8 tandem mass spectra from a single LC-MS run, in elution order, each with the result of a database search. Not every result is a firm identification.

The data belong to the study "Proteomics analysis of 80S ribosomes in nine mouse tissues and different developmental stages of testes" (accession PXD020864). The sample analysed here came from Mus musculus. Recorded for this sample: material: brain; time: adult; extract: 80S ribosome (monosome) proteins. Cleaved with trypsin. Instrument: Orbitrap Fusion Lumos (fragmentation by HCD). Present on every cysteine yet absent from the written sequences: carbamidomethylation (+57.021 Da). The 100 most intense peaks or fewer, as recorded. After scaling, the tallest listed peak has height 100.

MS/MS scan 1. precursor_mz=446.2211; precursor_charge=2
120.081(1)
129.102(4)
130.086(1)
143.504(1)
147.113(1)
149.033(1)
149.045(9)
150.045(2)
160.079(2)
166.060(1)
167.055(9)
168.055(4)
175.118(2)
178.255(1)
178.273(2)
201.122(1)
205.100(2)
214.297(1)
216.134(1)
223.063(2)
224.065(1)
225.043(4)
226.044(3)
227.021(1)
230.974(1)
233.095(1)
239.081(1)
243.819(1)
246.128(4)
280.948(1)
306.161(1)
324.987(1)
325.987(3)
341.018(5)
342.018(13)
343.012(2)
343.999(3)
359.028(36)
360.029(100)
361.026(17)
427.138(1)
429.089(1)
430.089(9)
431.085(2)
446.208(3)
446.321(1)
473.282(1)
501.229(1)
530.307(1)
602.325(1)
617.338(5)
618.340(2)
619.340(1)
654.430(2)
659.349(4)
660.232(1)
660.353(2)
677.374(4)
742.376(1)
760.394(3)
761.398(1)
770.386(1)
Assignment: MTGENIAR, probability 0.90
Precursor mass error: -0.4 ppm
Marked peaks: 659.349: y(6), 760.394: y(7), 205.100: a(2), 660.353: y(6) M+1, 175.118: y(1), 761.398: y(7) M+1, 473.282: y(4), 233.095: b(2), 742.376: y(7)-H2O, 602.325: y(5)

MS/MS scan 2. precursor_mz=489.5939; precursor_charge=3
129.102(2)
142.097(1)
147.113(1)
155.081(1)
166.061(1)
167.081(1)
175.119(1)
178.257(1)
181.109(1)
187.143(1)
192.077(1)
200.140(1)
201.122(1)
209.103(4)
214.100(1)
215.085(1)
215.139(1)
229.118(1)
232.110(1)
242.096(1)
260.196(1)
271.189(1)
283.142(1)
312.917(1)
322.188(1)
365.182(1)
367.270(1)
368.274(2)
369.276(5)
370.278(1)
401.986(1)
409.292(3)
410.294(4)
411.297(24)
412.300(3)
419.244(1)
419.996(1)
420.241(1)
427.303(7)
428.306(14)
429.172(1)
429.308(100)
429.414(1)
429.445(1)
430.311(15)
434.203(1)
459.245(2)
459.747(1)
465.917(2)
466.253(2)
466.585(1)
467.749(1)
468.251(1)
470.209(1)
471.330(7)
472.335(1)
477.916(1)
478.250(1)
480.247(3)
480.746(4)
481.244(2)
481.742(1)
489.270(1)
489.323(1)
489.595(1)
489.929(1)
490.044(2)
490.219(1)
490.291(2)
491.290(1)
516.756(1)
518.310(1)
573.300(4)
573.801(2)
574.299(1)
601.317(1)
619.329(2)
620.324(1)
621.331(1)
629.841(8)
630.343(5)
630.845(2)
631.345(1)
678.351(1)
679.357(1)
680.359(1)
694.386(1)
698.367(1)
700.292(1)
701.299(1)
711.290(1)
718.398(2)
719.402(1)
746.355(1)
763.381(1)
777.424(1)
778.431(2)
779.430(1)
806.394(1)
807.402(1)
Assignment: AHLLDNTERLER, probability 0.90
Precursor mass error: -2.6 ppm; Protein: Vesicle transport through interaction with t-SNAREs homolog 1A (Vti1a, O89116)
Marked peaks: 629.841: y(10)++, 630.343: y(10)++ M+1, 573.300: y(9)++, 209.103: b(2), 573.801: y(9)++ M+1, 465.917: y(11)+++, 630.845: y(10)++ M+2, 466.253: y(11)+++ M+1, 459.245: y(7)++, 489.595: prec+++, 175.119: y(1), 459.747: y(7)++ M+1, 322.188: b(3), 181.109: a(2), 489.929: prec+++ M+1, 516.756: y(8)++, 574.299: y(9)++ M+2, 466.585: y(11)+++ M+2, 631.345: y(10)++ M+3, 698.367: y(11)++

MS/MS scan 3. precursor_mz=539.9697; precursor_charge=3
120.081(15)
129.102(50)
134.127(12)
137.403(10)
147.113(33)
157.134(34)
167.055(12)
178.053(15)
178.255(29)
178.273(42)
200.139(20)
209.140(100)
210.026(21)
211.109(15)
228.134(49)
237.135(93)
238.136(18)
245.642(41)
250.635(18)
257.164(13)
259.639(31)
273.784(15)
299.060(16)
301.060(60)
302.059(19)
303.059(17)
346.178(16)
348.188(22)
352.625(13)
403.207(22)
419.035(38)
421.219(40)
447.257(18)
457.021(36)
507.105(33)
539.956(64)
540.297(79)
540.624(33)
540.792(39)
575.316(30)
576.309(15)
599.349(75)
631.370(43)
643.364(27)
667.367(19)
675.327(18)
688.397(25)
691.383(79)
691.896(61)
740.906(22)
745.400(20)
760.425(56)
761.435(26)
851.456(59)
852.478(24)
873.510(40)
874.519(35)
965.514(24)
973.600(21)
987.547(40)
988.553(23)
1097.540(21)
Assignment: HVPSPLNLEEVQKK, probability 0.99
Precursor mass error: -0.8 ppm; Protein: SH3-containing GRB2-like protein 3-interacting protein 1 (Sgip1, Q8VD37)
Marked peaks: 209.140: a(2), 237.135: b(2), 691.383: y(12)++, 599.349: y(10)++, 760.425: y(6), 129.102: y(1)-H2O, 228.134: internal-LN, 631.370: y(5), 421.219: b(4), 873.510: y(7), 987.547: y(8), 874.519: y(7) M+1, 147.113: y(1), 259.639: b(5)++, 761.435: y(6) M+1, 988.553: y(8) M+1, 403.207: b(4)-H2O, 745.400: b(7), 200.139: internal-LN-CO, 238.136: b(2) M+1, 250.635: b(5)-H2O++

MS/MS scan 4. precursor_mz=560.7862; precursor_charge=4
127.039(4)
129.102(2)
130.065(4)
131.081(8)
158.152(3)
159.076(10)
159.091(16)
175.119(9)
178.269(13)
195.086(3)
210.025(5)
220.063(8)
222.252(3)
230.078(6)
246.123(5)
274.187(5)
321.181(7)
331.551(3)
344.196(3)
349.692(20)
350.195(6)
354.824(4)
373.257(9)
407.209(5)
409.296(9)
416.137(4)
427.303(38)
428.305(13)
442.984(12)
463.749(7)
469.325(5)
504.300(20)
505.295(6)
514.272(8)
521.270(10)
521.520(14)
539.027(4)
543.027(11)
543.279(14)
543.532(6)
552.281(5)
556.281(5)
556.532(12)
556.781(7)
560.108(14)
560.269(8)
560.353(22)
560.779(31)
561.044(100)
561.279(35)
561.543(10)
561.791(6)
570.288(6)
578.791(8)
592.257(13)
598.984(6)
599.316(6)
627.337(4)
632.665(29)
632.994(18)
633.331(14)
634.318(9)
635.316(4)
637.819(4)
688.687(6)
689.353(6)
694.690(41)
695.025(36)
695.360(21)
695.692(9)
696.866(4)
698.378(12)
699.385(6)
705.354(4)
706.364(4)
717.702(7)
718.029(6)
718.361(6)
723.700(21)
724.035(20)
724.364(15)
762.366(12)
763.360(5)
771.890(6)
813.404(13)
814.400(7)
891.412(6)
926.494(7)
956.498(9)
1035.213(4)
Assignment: ASWTRPEKQETLDGHMVVR, probability 0.99
Precursor mass error: -0.5 ppm; Protein: Neural cell adhesion molecule 1 (Ncam1, A0A0A6YY91)
Marked peaks: 694.690: y(17)+++, 695.025: y(17)+++ M+1, 632.665: y(16)+++, 695.360: y(17)+++ M+2, 723.700: y(18)+++, 504.300: y(4), 349.692: y(6)++, 724.035: y(18)+++ M+1, 632.994: y(16)+++ M+1, 159.091: Imm-W, 724.364: y(18)+++ M+2, 521.520: y(17)++++ M+1, 633.331: y(16)+++ M+2, 543.279: y(18)++++ M+1, 813.404: y(7), 556.532: prec-NH3++++, 698.378: y(6), 543.027: y(18)++++, 159.076: b(2), 521.270: y(17)++++, 634.318: y(11)-NH3++, 695.692: y(17)+++ M+3, 956.498: b(8), 373.257: y(3), 175.119: y(1), 131.081: a(2), 578.791: y(10)++, 514.272: y(9)++, 321.181: y(5)++, 814.400: y(7) M+1, 926.494: y(8), 463.749: y(8)++, 556.781: prec-NH3++++ M+1, 599.316: y(15)+++ M+1, 598.984: y(15)+++, 771.890: b(13)++, 689.353: b(18)+++, 699.385: y(6) M+1, 350.195: y(6)++ M+1, 543.532: y(18)++++ M+2, 570.288: y(10)-NH3++, 274.187: y(2), 763.360: b(13)-NH3++, 556.281: prec-H2O++++, 407.209: y(7)++, 705.354: b(12)-H2O++, 195.086: internal-GH

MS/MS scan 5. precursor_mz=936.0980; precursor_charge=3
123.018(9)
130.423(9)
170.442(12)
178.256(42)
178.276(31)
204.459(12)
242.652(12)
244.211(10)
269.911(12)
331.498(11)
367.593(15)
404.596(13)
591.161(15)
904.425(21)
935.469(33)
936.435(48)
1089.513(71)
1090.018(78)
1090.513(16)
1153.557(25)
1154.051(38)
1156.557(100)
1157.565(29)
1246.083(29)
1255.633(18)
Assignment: EGEGGAGAPDSSSFSSKVPEVTESHTTR, probability 0.60
Marked peaks: 1156.557: y(10), 1090.018: y(20)++ M+1, 1089.513: y(20)++, 1154.051: y(22)++ M+1, 1157.565: y(10) M+1, 1246.083: y(25)++, 1153.557: y(22)++, 1255.633: y(11), 1090.513: y(20)++ M+2

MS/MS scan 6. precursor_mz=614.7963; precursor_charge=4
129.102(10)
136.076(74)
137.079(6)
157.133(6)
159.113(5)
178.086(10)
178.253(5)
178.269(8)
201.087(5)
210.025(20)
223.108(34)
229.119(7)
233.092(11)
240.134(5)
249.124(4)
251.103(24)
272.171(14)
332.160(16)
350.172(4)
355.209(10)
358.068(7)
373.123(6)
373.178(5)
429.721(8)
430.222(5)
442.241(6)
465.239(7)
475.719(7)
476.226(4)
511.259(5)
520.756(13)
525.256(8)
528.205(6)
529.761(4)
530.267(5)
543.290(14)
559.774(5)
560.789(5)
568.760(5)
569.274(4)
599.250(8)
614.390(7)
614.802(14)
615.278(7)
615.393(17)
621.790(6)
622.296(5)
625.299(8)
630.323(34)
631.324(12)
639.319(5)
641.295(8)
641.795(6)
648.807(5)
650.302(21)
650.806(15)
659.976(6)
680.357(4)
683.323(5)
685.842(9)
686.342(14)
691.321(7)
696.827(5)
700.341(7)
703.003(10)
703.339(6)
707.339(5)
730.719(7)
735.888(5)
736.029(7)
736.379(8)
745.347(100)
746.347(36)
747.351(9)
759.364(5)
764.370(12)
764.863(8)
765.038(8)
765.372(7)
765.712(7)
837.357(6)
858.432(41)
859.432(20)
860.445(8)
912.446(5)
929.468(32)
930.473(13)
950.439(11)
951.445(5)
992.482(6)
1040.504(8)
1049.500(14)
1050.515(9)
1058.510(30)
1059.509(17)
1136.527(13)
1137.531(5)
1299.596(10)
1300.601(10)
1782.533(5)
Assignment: YSVLQQHAEADGVEALDSTSHAK, probability 0.99
Precursor mass error: -2.2 ppm; Protein: Sortilin (Sort1, Q6PHU5)
Marked peaks: 745.347: y(7), 136.076: Imm-Y, 858.432: y(8), 746.347: y(7) M+1, 630.323: y(6), 223.108: a(2), 929.468: y(9), 1058.510: y(10), 251.103: b(2), 650.302: b(12)++, 859.432: y(8) M+1, 1059.509: y(10) M+1, 332.160: b(3)-H2O, 650.806: b(12)++ M+1, 543.290: y(5), 614.802: prec++++, 520.756: y(10)-H2O++, 930.473: y(9) M+1, 631.324: y(6) M+1, 233.092: b(2)-H2O, 1299.596: b(12), 355.209: y(3), 703.003: y(20)+++, 1300.601: b(12) M+1, 129.102: y(1)-H2O, 747.351: y(7) M+2, 429.721: y(8)++, 641.295: b(12)-H2O++, 765.038: y(22)+++, 1040.504: y(10)-H2O, 465.239: y(9)++, 765.372: y(22)+++ M+1, 736.029: y(21)+++, 765.712: y(22)+++ M+2, 691.321: b(13)-NH3++, 229.119: internal-VE, 703.339: y(20)+++ M+1, 641.795: b(12)-H2O++ M+1, 442.241: y(4), 137.079: Imm-Y M+1, 621.790: b(11)++, 430.222: y(8)++ M+1, 373.178: y(7)++, 201.087: internal-AE, 530.267: y(10)++ M+1, 622.296: b(11)++ M+1, 912.446: y(9)-NH3, 350.172: b(3), 529.761: y(10)++, 249.124: y(7)+++

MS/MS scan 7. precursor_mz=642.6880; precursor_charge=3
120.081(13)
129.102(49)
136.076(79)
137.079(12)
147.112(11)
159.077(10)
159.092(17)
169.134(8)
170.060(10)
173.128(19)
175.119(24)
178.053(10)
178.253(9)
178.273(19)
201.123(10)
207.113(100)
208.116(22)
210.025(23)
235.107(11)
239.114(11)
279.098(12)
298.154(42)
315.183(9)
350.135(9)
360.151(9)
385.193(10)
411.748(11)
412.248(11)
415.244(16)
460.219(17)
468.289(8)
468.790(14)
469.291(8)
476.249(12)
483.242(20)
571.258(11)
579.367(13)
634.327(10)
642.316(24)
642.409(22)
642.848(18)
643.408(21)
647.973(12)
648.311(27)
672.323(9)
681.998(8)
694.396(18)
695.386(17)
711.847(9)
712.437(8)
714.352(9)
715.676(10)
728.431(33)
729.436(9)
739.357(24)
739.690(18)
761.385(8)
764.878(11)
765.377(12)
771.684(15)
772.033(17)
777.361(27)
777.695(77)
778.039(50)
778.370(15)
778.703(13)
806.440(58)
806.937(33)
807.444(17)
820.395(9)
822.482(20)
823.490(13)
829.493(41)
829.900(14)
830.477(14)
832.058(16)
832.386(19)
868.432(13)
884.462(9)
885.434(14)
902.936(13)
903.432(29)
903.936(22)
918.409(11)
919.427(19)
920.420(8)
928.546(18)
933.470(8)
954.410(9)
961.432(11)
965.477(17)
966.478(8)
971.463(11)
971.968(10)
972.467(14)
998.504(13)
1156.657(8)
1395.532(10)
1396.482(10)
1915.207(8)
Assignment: WKPVGMADLVTPEQVKK, probability 0.99
Precursor mass error: -1.2 ppm; Protein: Auxilin (Dnajc6, Q80TZ3)
Marked peaks: 806.440: y(15)++, 129.102: y(1)-H2O, 298.154: b(2)-NH3, 829.493: y(7), 806.937: y(15)++ M+1, 728.431: y(6), 928.546: y(8), 159.092: Imm-W, 807.444: y(15)++ M+2, 415.244: y(7)++, 885.434: b(8), 998.504: b(9), 147.112: y(1), 315.183: b(2), 729.436: y(6) M+1, 1156.657: y(10)

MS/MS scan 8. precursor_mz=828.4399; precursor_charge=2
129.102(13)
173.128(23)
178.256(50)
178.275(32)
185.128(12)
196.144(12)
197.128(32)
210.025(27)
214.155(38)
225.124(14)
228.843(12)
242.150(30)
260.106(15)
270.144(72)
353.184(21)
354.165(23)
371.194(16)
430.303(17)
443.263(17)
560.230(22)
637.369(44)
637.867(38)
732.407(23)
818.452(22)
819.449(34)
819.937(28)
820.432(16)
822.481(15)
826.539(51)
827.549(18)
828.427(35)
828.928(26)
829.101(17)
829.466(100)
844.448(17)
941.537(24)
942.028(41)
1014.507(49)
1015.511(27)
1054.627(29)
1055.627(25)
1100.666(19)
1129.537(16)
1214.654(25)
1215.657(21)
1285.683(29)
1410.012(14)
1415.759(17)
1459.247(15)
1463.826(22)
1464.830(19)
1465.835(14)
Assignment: QIEACGGNPSLVALVK, probability 0.90
Precursor mass error: -3.6 ppm; Protein: Geranylgeranyl pyrophosphate synthase (Ggps1, Q9WTN0)
Marked peaks: 826.539: y(8), 214.155: a(2), 242.150: b(2), 1054.627: y(11), 1285.683: y(13), 819.937: prec-NH3++, 1214.654: y(12), 1055.627: y(11) M+1, 354.165: b(3)-NH3, 353.184: b(3)-H2O, 1215.657: y(12) M+1, 827.549: y(8) M+1, 430.303: y(4), 371.194: b(3), 820.432: prec-NH3++ M+1, 225.124: b(2)-NH3, 129.102: y(1)-H2O